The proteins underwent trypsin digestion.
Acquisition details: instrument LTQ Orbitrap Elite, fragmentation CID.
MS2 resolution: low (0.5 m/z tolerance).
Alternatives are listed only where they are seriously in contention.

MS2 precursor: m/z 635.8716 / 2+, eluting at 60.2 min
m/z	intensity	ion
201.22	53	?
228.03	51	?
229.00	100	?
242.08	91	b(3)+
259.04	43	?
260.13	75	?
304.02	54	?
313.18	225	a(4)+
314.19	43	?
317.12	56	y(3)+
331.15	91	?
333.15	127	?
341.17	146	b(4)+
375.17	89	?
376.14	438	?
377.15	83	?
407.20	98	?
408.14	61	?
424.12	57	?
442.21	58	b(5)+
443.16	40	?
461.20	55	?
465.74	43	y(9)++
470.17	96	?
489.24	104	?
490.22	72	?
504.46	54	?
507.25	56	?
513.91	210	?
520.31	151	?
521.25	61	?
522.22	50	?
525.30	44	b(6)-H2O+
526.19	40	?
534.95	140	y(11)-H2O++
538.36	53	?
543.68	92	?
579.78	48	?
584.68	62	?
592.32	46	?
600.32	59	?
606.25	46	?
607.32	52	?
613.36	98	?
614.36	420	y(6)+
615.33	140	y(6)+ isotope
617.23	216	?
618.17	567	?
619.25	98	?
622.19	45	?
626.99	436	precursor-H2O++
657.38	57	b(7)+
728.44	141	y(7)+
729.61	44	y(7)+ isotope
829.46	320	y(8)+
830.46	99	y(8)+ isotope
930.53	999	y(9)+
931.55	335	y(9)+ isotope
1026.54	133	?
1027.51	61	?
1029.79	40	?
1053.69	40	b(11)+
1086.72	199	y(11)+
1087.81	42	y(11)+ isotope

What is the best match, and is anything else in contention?
1) LAGVTTNPSLVAK, probability 99%

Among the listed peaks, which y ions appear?
y3, y6, y7, y8, y9 and y11.

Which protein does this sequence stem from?
Probable transaldolase (tal, A0A7V9Z5J5), residues 22 to 34.

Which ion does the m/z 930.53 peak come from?
The identity of the m/z 930.53 peak is y(9)+: the last 9 residues (TTNPSLVAK), charge 1+.

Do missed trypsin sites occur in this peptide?
No missed sites.